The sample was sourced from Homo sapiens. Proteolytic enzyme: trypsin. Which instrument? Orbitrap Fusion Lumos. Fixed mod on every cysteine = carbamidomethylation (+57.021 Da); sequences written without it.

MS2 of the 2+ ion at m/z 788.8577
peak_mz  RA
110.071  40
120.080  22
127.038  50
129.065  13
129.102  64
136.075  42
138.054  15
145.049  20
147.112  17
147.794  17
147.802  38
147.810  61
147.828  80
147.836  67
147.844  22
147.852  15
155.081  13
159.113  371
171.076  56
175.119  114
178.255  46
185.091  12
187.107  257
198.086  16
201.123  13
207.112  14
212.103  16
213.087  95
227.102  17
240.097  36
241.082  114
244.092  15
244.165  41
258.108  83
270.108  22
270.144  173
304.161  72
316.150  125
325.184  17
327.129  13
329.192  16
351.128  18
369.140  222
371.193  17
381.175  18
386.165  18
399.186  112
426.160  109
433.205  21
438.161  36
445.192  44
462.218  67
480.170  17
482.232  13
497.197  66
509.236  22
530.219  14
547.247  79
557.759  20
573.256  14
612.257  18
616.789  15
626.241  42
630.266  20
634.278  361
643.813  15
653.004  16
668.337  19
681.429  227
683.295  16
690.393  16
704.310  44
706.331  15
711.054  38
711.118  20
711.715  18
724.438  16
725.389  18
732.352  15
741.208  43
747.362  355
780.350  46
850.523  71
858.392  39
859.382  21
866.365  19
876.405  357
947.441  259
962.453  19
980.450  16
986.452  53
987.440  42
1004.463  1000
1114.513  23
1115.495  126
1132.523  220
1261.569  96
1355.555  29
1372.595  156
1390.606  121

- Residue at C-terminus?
  Residue: arginine (R).

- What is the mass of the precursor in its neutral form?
  1575.701 Da, where the mass equals 2 times (m/z − 1.00728).

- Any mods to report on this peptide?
  Yes. Modification(s): formylation on T3.

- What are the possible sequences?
  SVT(fo)EQGAELSNEER
Confidence: fairly confident

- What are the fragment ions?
  129.07 int. GA, 159.11 a(2), 175.12 y(1), 187.11 b(2), 201.12 int. LS, 240.10 int. EQ-18, 244.09 int. NE, 258.11 int. EQ, 304.16 y(2), 316.15 b(3), 371.19 int. GAEL, 386.17 int. EQGA, 433.21 y(3), 445.19 b(4), 530.22 y(4)-17, 547.25 y(4), 557.76 y(10)-18(2+), 573.26 b(5), 612.26 b(6)-18, 630.27 b(6), 634.28 y(5), 683.30 b(7)-18, 747.36 y(6), 780.35 p-17(2+), 858.39 y(7)-18, 859.38 y(7)-17, 876.41 y(7), 947.44 y(8), 986.45 y(9)-18, 987.44 y(9)-17, 1004.46 y(9), 1114.51 y(10)-18, 1115.50 y(10)-17, 1132.52 y(10), 1261.57 y(11), 1372.60 y(12)-18, 1390.61 y(12)

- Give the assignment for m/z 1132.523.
  The annotation at m/z 1132.523 is y(10), which stands for the last 10 residues (QGAELSNEER), charge 1+.

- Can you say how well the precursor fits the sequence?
  The mass error is -0.3 ppm, as the calculated m/z is 788.8579.

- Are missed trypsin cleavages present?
  Missed sites: 0.